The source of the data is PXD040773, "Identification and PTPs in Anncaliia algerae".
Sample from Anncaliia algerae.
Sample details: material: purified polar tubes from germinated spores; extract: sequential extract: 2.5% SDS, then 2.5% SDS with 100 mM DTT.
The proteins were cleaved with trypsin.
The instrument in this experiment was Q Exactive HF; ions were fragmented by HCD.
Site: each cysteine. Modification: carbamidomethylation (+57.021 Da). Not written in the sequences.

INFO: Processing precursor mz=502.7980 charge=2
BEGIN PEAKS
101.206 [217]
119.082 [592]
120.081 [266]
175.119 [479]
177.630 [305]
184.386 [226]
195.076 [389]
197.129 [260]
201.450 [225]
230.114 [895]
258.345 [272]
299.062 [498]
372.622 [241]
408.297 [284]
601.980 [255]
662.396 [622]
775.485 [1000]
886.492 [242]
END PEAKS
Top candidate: TQIINFIR
How sure: 90%
Not ruled out: none
Modified residues: none | Formula: C46H77N13O12 | From protein: Lysine--tRNA ligase (H312_01264, A0A059F2Q1) | Protein positions: 184-191 | Species: Anncaliia algerae | Observed mass: 1003.581 Da
Peak labels:
Imm-F 120.081
y1 175.119
b2 230.114
y5 662.396
y6 775.485